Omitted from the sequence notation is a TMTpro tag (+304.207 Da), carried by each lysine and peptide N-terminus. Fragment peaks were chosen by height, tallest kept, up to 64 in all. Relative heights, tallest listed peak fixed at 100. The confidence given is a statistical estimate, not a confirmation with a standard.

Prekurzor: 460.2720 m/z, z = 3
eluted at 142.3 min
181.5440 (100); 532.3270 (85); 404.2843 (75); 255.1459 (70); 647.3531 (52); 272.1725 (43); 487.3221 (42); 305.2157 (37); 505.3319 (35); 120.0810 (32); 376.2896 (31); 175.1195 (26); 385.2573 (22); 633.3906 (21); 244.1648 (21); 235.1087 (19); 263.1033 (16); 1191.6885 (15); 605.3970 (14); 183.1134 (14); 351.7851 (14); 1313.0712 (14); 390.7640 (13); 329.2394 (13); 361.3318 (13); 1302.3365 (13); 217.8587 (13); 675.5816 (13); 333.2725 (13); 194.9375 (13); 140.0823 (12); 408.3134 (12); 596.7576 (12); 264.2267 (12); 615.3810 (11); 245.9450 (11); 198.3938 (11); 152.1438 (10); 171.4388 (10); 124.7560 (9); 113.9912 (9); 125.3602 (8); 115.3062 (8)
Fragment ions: 175.1195 is y1+, 272.1725 is y2+, 385.2573 is y3+, 532.3270 is y4+, 647.3531 is y5+, 404.2843 is b1+, 505.3319 is b2+, 633.3906 is b3+, 255.1459 is y2-NH3+, 487.3221 is b2-H2O+, 615.3810 is b3-H2O+, 376.2896 is a1+, 605.3970 is a3+, 235.1087 is int(DF-CO), 263.1033 is int(DF), 120.0810 is imm. F, 305.2157 is intact tag
Proposed sequence: VTQVDFLPR
Confidence: almost certain
Molecular formula: C57[13C]7H104N14[15N]2O17; Calculated monoisotopic mass: 1377.7941 Da; Error: +0.1 ppm; Bonds covered: 8 of 8; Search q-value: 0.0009; Source protein: Cytoplasmic dynein 1 intermediate chain 1 (Dync1i1, O88485); Species: Mus musculus; Order taken from the database: none

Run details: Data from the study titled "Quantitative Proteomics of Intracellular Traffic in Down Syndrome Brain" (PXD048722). The sample was taken from Mus musculus. Cleaved with trypsin. Instrument used: Orbitrap Fusion.